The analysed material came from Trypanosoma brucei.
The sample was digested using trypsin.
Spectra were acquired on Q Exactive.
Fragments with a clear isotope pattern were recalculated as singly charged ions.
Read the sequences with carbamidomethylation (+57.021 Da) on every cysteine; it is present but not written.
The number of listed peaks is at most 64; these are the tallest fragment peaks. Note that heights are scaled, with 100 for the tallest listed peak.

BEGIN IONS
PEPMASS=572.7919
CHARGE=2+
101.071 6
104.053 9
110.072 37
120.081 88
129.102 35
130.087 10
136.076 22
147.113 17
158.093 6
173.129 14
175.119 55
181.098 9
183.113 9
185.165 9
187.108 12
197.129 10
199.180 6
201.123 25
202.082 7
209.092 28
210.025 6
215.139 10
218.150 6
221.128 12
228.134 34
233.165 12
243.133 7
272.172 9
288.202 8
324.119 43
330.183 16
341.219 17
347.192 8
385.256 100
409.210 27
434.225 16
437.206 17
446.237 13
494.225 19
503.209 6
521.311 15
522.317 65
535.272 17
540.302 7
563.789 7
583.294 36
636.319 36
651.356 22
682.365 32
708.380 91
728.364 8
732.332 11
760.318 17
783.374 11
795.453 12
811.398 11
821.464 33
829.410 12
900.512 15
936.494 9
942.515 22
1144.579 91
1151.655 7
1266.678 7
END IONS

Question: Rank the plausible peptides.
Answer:
1. [-17.0265]-QPDLGEHPLR	very strong

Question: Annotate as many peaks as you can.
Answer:
mz,ion
385.256,y3+
708.380,y6+
1144.579,prec+
522.317,y4+
175.119,y1+
324.119,b3+
110.072,Imm-H
821.464,y7+
209.092,b2+
409.210,a4+
651.356,y5+
494.225,b5+
437.206,b4+
760.318,b7+
732.332,a7+
936.494,y8+
181.098,a2+
288.202,y2+
563.789,prec-H2O++
158.093,y1-NH3+
101.071,Imm-Q

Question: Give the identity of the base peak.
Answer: m/z 385.256 corresponds to y3+, i.e. the last 3 residues (PLR), charge 1+.